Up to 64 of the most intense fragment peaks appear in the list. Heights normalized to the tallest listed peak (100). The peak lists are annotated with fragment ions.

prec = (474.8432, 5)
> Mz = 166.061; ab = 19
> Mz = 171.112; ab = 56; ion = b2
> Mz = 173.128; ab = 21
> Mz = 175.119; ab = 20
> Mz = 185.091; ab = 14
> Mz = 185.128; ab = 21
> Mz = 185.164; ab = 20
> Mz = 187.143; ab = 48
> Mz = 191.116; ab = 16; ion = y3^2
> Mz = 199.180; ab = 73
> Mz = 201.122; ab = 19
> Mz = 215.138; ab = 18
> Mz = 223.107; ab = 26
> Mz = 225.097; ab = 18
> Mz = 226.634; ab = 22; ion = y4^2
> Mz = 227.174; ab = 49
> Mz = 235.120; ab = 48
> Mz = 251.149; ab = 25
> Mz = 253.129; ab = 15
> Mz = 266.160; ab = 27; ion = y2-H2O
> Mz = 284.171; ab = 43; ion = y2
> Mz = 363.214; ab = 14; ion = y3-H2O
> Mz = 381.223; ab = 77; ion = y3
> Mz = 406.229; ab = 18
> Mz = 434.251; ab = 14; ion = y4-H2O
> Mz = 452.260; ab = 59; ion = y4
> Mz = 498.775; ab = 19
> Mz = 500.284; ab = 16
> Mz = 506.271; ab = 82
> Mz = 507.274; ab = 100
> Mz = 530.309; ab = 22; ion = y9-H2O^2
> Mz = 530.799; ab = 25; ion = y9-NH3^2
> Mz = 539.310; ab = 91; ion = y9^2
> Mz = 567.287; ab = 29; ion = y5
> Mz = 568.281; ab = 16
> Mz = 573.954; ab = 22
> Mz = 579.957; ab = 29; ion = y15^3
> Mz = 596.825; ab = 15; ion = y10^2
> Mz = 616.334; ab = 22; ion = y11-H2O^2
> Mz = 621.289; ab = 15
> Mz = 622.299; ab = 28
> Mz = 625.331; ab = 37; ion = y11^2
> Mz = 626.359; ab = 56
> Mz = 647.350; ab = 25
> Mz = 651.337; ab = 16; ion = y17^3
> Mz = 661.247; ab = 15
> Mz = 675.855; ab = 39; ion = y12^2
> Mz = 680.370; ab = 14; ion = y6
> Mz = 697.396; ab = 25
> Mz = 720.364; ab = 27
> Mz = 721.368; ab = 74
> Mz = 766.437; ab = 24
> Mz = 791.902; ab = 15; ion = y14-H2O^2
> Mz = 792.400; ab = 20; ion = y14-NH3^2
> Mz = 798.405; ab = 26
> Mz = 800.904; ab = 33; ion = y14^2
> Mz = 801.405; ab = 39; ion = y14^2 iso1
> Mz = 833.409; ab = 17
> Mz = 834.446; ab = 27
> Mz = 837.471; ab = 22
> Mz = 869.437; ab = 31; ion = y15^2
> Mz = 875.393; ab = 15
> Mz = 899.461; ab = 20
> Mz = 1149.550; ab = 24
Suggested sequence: GIM(+15.99)TTIHSYTGDQR(+14.02)VLDAPHK
How sure: 0.80
Precursor neutral mass: 2369.180 Da

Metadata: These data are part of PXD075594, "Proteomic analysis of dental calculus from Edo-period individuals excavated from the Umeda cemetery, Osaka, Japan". The sample: organism: Homo sapiens; material: dental calculus (archaeological). Peptides were generated by digestion with trypsin. Instrument = Q Exactive Plus; fragmentation = HCD.